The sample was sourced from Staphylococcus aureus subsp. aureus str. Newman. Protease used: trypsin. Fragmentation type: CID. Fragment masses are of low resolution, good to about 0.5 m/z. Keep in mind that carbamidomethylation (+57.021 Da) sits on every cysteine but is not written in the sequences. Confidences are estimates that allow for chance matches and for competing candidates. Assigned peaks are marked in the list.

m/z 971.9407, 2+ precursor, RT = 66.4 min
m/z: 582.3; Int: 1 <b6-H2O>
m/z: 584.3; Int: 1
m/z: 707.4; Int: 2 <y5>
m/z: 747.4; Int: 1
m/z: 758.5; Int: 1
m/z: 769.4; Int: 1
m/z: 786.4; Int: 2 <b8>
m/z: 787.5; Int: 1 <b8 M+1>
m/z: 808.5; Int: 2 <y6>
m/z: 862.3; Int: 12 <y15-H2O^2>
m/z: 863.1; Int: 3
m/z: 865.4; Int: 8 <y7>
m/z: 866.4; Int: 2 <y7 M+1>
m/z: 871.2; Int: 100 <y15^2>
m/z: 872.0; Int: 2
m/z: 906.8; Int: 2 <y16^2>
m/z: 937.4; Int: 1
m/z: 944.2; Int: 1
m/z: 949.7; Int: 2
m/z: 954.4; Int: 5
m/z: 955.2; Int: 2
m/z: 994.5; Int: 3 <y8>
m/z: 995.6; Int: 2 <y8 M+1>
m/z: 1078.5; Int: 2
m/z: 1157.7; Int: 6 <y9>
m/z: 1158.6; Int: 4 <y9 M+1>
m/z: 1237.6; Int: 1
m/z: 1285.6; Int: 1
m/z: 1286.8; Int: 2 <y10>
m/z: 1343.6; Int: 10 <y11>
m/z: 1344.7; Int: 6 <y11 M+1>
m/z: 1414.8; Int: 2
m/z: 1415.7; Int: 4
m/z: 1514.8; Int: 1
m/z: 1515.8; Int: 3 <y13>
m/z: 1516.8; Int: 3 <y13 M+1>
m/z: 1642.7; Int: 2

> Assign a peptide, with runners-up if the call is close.
MAPQTAGEYEGTNYQFK[+8.0142]
ID confidence: 99%
Could also be: none